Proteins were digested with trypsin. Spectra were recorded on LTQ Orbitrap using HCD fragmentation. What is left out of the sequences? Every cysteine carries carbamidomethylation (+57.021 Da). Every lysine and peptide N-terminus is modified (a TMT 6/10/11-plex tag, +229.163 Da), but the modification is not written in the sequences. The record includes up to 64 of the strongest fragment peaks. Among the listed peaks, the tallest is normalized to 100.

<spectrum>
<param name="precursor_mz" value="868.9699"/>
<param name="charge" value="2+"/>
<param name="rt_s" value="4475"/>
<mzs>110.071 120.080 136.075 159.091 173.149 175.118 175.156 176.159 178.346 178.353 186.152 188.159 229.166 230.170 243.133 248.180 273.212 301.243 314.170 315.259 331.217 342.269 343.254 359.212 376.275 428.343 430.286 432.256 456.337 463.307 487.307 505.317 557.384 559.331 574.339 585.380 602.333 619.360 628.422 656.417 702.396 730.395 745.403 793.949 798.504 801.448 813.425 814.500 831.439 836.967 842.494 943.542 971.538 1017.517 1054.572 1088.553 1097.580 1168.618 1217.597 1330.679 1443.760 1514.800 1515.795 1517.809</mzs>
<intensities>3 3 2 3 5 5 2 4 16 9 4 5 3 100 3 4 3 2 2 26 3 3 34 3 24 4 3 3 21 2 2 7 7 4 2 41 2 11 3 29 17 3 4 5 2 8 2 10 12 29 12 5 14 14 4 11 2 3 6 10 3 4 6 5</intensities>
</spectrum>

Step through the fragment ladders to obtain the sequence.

Precursor at m/z 868.9699 and 2+, hence neutral mass 1735.925 Da.

With water plus a proton (19.018) as the starting point, the y ladder from the C-terminus reads:
y1 376.275: +357.257 = K(+229.16)
y2 505.317: +129.042 = E
y3 619.360: +114.043 = N
Gap between the last y ion and the whole peptide (MH+): 1117.57 = unidentified residues

Beginning at a proton (1.007), read the b ions from the N-terminus:
b1 343.254: +342.247 = L/I with the terminal +229.16
b2 456.337: +113.083 = L/I
b3 585.380: +129.043 = E
b4 656.417: +71.037 = A
b5 842.494: +186.077 = W
b6 971.538: +129.044 = E

Given the precursor mass, the b ion at 971.538 and the y ion at 619.360 break bonds that are 147.04 apart: M(+15.99)

So the match is ILEAWEM(+15.99)NEK, and its mass works out to 1735.922 Da. The ladders do not distinguish L from I.

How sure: 0.99
Peak labels: 230.170 = tag ion, 585.380 = b3, 343.254 = b1, 656.417 = b4, 836.967 = parent-64^2+, 315.259 = a1, 376.275 = y1, 456.337 = b2, 702.396 = y4-64, 971.538 = b6, 1017.517 = y6-64, 842.494 = b5, 831.439 = y5-64, 1088.553 = y7-64, 619.360 = y3, 814.500 = a5, 1330.679 = y9-64, 557.384 = a3, 505.317 = y2, 1217.597 = y8-64, 943.542 = a6, 428.343 = a2, 1054.572 = b7-64, 628.422 = a4, 159.091 = imm(W), 1168.618 = b8-64, 487.307 = y2-18, 314.170 = int(LEA), 602.333 = y3-17